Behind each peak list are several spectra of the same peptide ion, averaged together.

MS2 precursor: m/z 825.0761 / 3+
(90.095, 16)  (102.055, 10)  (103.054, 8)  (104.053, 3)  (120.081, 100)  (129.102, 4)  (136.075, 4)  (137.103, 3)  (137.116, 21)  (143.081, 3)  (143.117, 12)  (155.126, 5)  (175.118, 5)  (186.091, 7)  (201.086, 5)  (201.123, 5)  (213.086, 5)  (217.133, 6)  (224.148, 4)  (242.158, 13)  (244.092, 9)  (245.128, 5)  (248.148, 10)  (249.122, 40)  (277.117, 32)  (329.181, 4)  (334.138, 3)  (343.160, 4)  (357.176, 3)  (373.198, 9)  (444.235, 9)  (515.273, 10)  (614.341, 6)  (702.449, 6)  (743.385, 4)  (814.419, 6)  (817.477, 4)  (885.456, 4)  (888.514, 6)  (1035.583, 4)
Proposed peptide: FEVGEGIEK(+8)VETDFAAEVAAMSK(+8) (prob. 0.90)
Elemental formula: C96[13C]12H169N21[15N]4O38S
Calculated monoisotopic mass: 2472.2065 Da
Intensity explained: 73%
Cleavages seen: 10 of 22
Protein: Elongation factor Ts (tsf, P0A6P1)
Protein's organism: Escherichia coli
Order not fixed by the main ion series: F1-E2, V3-F14
Fragment matches: 102.055: E immonium, 104.053: M immonium, 120.081: F immonium, 137.116: y1-18, 143.081: internal-AA, 155.126: y1, 201.086: internal-AE, 224.148: y2-18, 242.158: y2, 244.092: internal-GEG, 249.122: a2, 277.117: b2, 334.138: internal-DFA, 343.160: internal-VGEG, 357.176: internal-GEGI, 373.198: y3, 444.235: y4, 515.273: y5, 614.341: y6, 743.385: y7, 814.419: y8, 885.456: y9

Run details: organism=Escherichia coli. Fragmentation was done with HCD.